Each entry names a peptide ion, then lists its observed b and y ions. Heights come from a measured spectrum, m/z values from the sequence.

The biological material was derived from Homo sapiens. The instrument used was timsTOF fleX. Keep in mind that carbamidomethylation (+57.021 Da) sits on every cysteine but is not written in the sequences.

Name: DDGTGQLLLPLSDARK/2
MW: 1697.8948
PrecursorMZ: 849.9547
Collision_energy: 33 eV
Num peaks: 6
574.2103 100 b6
786.4468 98 y7
899.5309 81 y8
913.4625 87 b9
1012.6149 77 y9
1310.7791 15 y12

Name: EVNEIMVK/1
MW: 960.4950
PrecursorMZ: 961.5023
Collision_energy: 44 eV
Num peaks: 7
343.1612 83 b3
377.2217 100 y3
472.2038 94 b4
585.2878 74 b5
716.3284 55 b6
733.3913 95 y6
815.3968 92 b7

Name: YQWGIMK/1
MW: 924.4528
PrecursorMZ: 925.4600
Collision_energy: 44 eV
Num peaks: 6
292.1292 97 b2
448.2588 100 y4
535.2300 10 b4
634.3381 88 y5
648.3140 65 b5
779.3545 52 b6

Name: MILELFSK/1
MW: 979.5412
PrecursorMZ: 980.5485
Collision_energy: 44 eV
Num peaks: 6
234.1448 67 y2
487.2585 91 b4
494.2973 52 y4
600.3425 100 b5
736.4240 49 y6
747.4109 63 b6

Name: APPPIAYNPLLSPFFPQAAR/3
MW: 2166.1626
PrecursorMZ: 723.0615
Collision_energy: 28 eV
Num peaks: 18
317.1932 10 y3
418.7243 53 y7^2+
467.2507 100 y8^2+
476.2867 28 b5
510.7667 58 y9^2+
542.3045 37 y5
547.3239 11 b6
672.3771 59 y12^2+
689.3729 34 y6
824.4301 36 b8
836.4413 32 y7
933.4941 28 y8
951.5173 26 y17^2+
1020.5261 55 y9
1034.5669 24 b10
1133.6102 21 y10
1147.6510 13 b11
1234.6830 22 b12

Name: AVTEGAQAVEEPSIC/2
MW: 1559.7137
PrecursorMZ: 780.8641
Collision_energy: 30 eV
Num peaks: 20
292.1326 45 y2
379.1646 47 y3
401.2031 52 b4
476.2173 94 y4
529.2617 50 b6
605.2599 100 y5
657.3203 56 b7
728.3574 68 b8
734.3026 83 y6
827.4258 67 b9
833.3710 71 y7
904.4081 38 y8
956.4684 93 b10
1032.4667 74 y9
1085.5110 60 b11
1103.5038 46 y10
1160.5253 8 y11
1182.5637 34 b12
1269.5957 27 b13
1382.6798 28 b14

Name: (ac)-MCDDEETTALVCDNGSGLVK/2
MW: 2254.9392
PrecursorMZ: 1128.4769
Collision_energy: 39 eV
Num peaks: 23
334.0890 19 b2
416.2867 34 y4
449.1159 61 b3
503.3188 55 y5
560.3402 60 y6
564.1429 60 b4
674.3832 41 y7
693.1854 34 b5
789.4101 47 y8
822.2280 22 b6
923.2758 17 b7
949.4407 92 y9
1024.3234 31 b8
1048.5092 63 y10
1095.3605 36 b9
1161.5933 66 y11
1208.4446 53 b10
1232.6304 21 y12
1307.5129 100 b11
1333.6780 42 y13
1434.7257 42 y14
1467.5437 37 b12
1563.7683 71 y15

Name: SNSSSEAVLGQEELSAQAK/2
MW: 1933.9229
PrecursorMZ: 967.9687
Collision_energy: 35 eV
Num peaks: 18
218.1499 55 y2
346.2085 55 y3
417.2456 73 y4
592.2209 70 b6
617.3617 39 y6
663.2580 20 b7
746.4043 100 y7
762.3264 44 b8
875.4105 91 b9
875.4469 24 y8
932.4319 36 b10
1003.5055 54 y9
1060.4906 45 b11
1060.5270 34 y10
1173.6110 51 y11
1189.5331 24 b12
1431.6598 17 b14
1589.7289 32 b16

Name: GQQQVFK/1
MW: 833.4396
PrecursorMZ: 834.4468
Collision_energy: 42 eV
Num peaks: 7
393.2496 40 y3
442.2045 99 b4
521.3082 30 y4
541.2729 100 b5
649.3668 41 y5
688.3413 12 b6
777.4254 66 y6

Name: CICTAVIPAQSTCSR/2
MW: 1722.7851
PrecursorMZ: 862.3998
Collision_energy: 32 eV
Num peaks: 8
606.2374 100 b5
610.2614 91 y5
705.3058 86 b6
809.3571 62 y7
818.3899 76 b7
906.4098 74 y8
915.4427 57 b8
1114.5383 55 b10

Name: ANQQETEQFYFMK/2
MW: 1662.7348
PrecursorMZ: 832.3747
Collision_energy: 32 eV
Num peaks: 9
314.1459 88 b3
425.2217 58 y3
442.2045 100 b4
571.2471 54 b5
588.2850 63 y4
863.4120 67 y6
929.3959 34 b8
1076.4644 79 b9
1350.6035 27 y10

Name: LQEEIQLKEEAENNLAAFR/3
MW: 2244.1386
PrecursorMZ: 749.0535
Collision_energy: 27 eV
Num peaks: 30
242.1499 34 b2
322.1874 40 y2
371.1925 29 b3
393.2245 20 y3
464.2616 38 y4
467.7407 37 y8^2+
491.7820 49 b8^2+
500.2351 55 b4
577.3456 32 y5
613.3192 32 b5
620.8246 100 b10^2+
691.3886 38 y6
696.3493 84 y12^2+
720.8645 84 b12^2+
741.3777 25 b6
777.8859 67 b13^2+
805.4315 40 y7
816.9207 80 y14^2+
834.9074 42 b14^2+
854.4618 37 b7
873.4626 49 y15^2+
891.4494 27 b15^2+
926.9680 38 b16^2+
934.4741 34 y8
937.9839 31 y16^2+
1002.5052 52 y17^2+
1005.5112 27 y9
1036.0208 32 b18^2+
1066.5345 40 y18^2+
1263.5964 12 y11